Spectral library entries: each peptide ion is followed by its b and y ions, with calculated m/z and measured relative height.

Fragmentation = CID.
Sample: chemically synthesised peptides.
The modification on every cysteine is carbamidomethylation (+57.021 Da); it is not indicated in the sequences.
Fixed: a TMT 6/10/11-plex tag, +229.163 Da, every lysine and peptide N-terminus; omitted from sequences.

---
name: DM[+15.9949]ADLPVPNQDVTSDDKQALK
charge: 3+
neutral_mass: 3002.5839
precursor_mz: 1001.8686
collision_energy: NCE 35
ms2:
  - {mz: 345.1971, intensity: 5, annotation: "b1"}
  - {mz: 376.2757, intensity: 13, annotation: "y1"}
  - {mz: 489.3598, intensity: 9, annotation: "y2"}
  - {mz: 492.2325, intensity: 1, annotation: "b2"}
  - {mz: 523.3604, intensity: 70, annotation: "y5^2"}
  - {mz: 560.3969, intensity: 11, annotation: "y3"}
  - {mz: 563.2697, intensity: 3, annotation: "b3"}
  - {mz: 580.8738, intensity: 16, annotation: "y6^2"}
  - {mz: 638.3873, intensity: 3, annotation: "y7^2"}
  - {mz: 678.2966, intensity: 46, annotation: "b4"}
  - {mz: 681.9033, intensity: 7, annotation: "y8^2"}
  - {mz: 688.4555, intensity: 5, annotation: "y4"}
  - {mz: 732.4271, intensity: 12, annotation: "y9^2"}
  - {mz: 781.9614, intensity: 49, annotation: "y10^2"}
  - {mz: 791.3807, intensity: 22, annotation: "b5"}
  - {mz: 839.4748, intensity: 5, annotation: "y11^2"}
  - {mz: 888.4334, intensity: 8, annotation: "b6"}
  - {mz: 903.5041, intensity: 4, annotation: "y12^2"}
  - {mz: 960.5256, intensity: 6, annotation: "y13^2"}
  - {mz: 987.5018, intensity: 30, annotation: "b7"}
  - {mz: 1009.0519, intensity: 35, annotation: "y14^2"}
  - {mz: 1045.7134, intensity: 11, annotation: "y5"}
  - {mz: 1058.5862, intensity: 5, annotation: "y15^2"}
  - {mz: 1084.5546, intensity: 2, annotation: "b8"}
  - {mz: 1107.1125, intensity: 75, annotation: "y16^2"}
  - {mz: 1160.7404, intensity: 9, annotation: "y6"}
  - {mz: 1163.6545, intensity: 100, annotation: "y17^2"}
  - {mz: 1198.5975, intensity: 2, annotation: "b9"}
  - {mz: 1221.1681, intensity: 6, annotation: "y18^2"}
  - {mz: 1222.6044, intensity: 8, annotation: "b18^2"}
  - {mz: 1256.6866, intensity: 2, annotation: "y19^2"}
  - {mz: 1258.1229, intensity: 8, annotation: "b19^2"}
  - {mz: 1275.7672, intensity: 3, annotation: "y7"}
  - {mz: 1314.6650, intensity: 11, annotation: "b20^2"}
  - {mz: 1326.6561, intensity: 1, annotation: "b10"}
  - {mz: 1330.2043, intensity: 5, annotation: "y20^2"}
  - {mz: 1362.7993, intensity: 5, annotation: "y8"}
  - {mz: 1441.6831, intensity: 8, annotation: "b11"}
  - {mz: 1463.8469, intensity: 7, annotation: "y9"}
  - {mz: 1540.7515, intensity: 2, annotation: "b12"}
  - {mz: 1562.9154, intensity: 2, annotation: "y10"}
  - {mz: 1641.7992, intensity: 2, annotation: "b13"}
  - {mz: 1677.9424, intensity: 2, annotation: "y11"}
  - {mz: 1843.8582, intensity: 8, annotation: "b15"}
  - {mz: 1920.0438, intensity: 1, annotation: "y13"}
  - {mz: 1958.8850, intensity: 9, annotation: "b16"}

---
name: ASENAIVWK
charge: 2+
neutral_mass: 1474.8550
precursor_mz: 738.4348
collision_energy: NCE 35
ms2:
  - {mz: 301.2073, intensity: 14, annotation: "b1"}
  - {mz: 376.2757, intensity: 56, annotation: "y1"}
  - {mz: 388.2393, intensity: 12, annotation: "b2"}
  - {mz: 517.2819, intensity: 28, annotation: "b3"}
  - {mz: 544.8187, intensity: 16, annotation: "y7^2"}
  - {mz: 562.3550, intensity: 100, annotation: "y2"}
  - {mz: 631.3249, intensity: 31, annotation: "b4"}
  - {mz: 661.4235, intensity: 86, annotation: "y3"}
  - {mz: 702.3620, intensity: 61, annotation: "b5"}
  - {mz: 774.5075, intensity: 41, annotation: "y4"}
  - {mz: 815.4460, intensity: 84, annotation: "b6"}
  - {mz: 845.5446, intensity: 25, annotation: "y5"}
  - {mz: 914.5145, intensity: 92, annotation: "b7"}
  - {mz: 959.5876, intensity: 36, annotation: "y6"}
  - {mz: 1088.6301, intensity: 13, annotation: "y7"}
  - {mz: 1100.5938, intensity: 33, annotation: "b8"}
  - {mz: 1175.6622, intensity: 44, annotation: "y8"}

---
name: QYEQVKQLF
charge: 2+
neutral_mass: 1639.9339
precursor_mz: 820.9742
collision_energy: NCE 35
ms2:
  - {mz: 358.2288, intensity: 17, annotation: "b1"}
  - {mz: 521.2921, intensity: 10, annotation: "b2"}
  - {mz: 617.8635, intensity: 49, annotation: "b6^2"}
  - {mz: 650.3347, intensity: 23, annotation: "b3"}
  - {mz: 681.8927, intensity: 100, annotation: "b7^2"}
  - {mz: 738.4348, intensity: 92, annotation: "b8^2"}
  - {mz: 764.4868, intensity: 27, annotation: "y4"}
  - {mz: 778.3933, intensity: 20, annotation: "b4"}
  - {mz: 863.5552, intensity: 11, annotation: "y5"}
  - {mz: 877.4617, intensity: 21, annotation: "b5"}
  - {mz: 991.6138, intensity: 20, annotation: "y6"}
  - {mz: 1120.6564, intensity: 14, annotation: "y7"}
  - {mz: 1234.7196, intensity: 3, annotation: "b6"}
  - {mz: 1283.7197, intensity: 26, annotation: "y8"}